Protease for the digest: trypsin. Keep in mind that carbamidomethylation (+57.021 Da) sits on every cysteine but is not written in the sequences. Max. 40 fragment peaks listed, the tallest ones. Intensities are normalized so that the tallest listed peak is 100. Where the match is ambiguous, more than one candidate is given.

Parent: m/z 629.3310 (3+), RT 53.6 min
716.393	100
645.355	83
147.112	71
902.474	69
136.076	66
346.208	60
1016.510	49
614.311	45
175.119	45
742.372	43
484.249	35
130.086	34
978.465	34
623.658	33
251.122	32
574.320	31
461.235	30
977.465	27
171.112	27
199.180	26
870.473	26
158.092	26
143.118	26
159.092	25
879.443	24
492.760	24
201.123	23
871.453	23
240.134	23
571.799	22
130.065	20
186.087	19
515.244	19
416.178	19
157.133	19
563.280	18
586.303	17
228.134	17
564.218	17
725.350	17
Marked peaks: 147.112 -> y1 +K | 346.208 -> y4 +AGA | 461.235 -> y5 +D | 574.320 -> y6 +I | 645.355 -> y7 +A | 716.393 -> y8 +A | 902.474 -> y9 +W | 1016.510 -> y10 +N | 879.443 -> y17²⁺ | 416.178 -> b4 | 515.244 -> b5 +V | 614.311 -> b6 +V | 742.372 -> b7 +Q | 870.473 -> b8 +K | 492.760 -> b9²⁺ +N | 130.086 -> y1-NH3 | 201.123 -> y2-NH3 | 725.350 -> b7-NH3 | 484.249 -> b9-NH3²⁺ | 623.658 -> p-NH3³⁺ | 228.134 -> internal-VQ | 159.092 -> W immonium
Best candidate: KGDDVVQKNWAAIDAGAK
Confidence: secure, 99%
PTMs: none
Molecular formula: C82H132N24O27
Theoretical neutral mass: 1884.9694 Da